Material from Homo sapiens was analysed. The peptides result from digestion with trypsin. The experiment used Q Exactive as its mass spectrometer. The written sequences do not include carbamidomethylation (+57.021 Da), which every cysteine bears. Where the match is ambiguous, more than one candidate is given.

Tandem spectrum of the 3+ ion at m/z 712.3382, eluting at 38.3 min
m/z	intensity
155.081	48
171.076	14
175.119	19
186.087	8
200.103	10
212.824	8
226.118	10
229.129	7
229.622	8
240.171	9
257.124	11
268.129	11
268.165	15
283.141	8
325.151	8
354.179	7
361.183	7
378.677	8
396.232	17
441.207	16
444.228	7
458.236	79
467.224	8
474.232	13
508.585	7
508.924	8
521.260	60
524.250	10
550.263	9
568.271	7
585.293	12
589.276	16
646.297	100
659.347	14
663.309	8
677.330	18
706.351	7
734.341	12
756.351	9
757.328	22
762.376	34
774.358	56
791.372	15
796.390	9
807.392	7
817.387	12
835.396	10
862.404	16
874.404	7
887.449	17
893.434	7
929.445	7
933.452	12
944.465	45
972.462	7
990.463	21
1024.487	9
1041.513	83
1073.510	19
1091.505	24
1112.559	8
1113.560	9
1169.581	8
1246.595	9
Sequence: GDAGAPGAPGSQGAPGLQGMPGER 90%
Modifications: none
Elemental formula: C87H139N29O32S
Error: +3.1 ppm
Explained intensity: 65%
Bonds covered: 11 of 23
Protein's organism: Homo sapiens
Observed mass: 2133.993 Da
Peak assignments:
- 155.081: internal PG
- 175.119: y1
- 186.087: internal QG
- 200.103: internal AGA
- 226.118: internal GAP
- 229.622: y4++
- 257.124: internal QGA
- 268.165: internal PGL
- 283.141: internal GAPG
- 354.179: internal QGAP
- 361.183: y3
- 378.677: y7-H2O++
- 441.207: y4-NH3
- 444.228: y8++
- 458.236: y4
- 467.224: internal PGAPGS
- 521.260: y10++
- 585.293: y12++
- 589.276: y5
- 646.297: y6
- 756.351: y7-H2O
- 757.328: y7-NH3
- 774.358: y7
- 796.390: y17-H2O++
- 887.449: y8
- 944.465: y9
- 1024.487: y10-NH3
- 1041.513: y10
- 1112.559: y11
- 1113.560: y11 13C
- 1169.581: y12